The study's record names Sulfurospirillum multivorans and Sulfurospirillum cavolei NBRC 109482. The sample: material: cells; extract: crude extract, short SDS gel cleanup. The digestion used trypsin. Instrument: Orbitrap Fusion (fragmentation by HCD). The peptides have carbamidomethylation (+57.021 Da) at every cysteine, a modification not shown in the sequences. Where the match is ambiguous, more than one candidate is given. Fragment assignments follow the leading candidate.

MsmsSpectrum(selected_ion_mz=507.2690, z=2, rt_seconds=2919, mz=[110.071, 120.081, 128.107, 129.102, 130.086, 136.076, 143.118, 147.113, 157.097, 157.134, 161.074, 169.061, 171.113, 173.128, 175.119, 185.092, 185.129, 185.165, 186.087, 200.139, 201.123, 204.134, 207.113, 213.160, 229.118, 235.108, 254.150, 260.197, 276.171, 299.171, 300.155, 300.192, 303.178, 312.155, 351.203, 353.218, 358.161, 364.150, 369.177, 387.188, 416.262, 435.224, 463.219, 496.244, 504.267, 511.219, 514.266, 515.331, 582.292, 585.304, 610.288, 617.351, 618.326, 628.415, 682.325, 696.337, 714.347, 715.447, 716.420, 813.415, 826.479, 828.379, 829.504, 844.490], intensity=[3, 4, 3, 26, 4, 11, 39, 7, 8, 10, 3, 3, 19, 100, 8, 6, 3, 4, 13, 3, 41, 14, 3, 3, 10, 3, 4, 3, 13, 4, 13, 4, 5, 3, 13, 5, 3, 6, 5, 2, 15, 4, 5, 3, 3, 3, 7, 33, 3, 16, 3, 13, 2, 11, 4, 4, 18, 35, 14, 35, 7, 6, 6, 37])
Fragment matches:
120.08 → immonium F
136.08 → immonium Y
173.13 → a2
201.12 → b2
204.13 → y2
300.16 → int. VEA
300.19 → b3
351.20 → y3
364.15 → int. EAY
463.22 → int. VEAY
511.22 → int. EAYF
514.27 → y4
585.30 → y5
696.34 → y6-H2O
714.35 → y6
813.42 → y7
Peptide call: SIVEAYFKG
How sure: 0.99
Formula: C48H72N10O14
Precursor mass error: +0.5 ppm
Intensity explained: 41%
Cleavages seen: 6 of 8
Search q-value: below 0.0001
Species: Sulfurospirillum multivorans